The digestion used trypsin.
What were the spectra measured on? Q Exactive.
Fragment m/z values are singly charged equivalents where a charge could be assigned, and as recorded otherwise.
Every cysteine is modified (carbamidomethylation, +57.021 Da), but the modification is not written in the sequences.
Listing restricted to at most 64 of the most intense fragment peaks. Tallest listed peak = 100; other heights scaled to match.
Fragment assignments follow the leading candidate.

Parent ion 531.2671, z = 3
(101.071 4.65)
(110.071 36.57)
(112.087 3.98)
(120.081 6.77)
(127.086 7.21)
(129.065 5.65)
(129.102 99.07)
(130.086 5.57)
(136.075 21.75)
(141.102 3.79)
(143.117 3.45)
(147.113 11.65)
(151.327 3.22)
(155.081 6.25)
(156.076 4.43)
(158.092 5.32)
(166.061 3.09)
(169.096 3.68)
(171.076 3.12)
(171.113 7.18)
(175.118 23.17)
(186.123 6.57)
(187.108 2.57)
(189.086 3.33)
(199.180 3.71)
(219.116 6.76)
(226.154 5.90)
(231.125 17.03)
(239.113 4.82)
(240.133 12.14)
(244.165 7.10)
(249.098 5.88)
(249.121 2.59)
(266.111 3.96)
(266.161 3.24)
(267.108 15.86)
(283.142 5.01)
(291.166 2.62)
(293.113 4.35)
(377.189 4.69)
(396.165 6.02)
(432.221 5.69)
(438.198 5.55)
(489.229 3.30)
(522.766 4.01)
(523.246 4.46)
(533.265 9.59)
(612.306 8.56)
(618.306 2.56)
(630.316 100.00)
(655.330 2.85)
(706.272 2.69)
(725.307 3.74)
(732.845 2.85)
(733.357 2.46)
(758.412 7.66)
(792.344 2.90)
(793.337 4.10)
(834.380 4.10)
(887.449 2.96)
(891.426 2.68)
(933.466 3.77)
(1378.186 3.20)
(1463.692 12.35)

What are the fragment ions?
- y1, 175.118
- y3, 432.221
- y4, 533.265
- y5, 630.316
- y6, 758.412
- y7, 887.449
- y11, 1463.692
- b2, 266.161
- b6, 834.380
- y1-NH3, 158.092
- y5-H2O, 612.306
- b3-H2O, 377.189
- int. KP, 226.154
- int. HE-CO, 239.113
- int. HE-H2O, 249.098
- int. HE, 267.108
- int. YE, 293.113
- imm Q, 101.071
- imm H, 110.071
- imm R-NH3, 112.087
- imm F, 120.081
- imm Y, 136.075

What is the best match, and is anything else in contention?
KHEFYEKPTQER
ID confidence: high, 99%
Could also be: none in contention

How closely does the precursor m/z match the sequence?
The computed m/z is 531.2670; the error is therefore +0.3 ppm.

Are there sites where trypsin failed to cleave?
Uncut after K1; total 1.

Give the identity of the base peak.
For m/z 630.316, the assignment is y5: the last 5 residues (PTQER), charge 1+.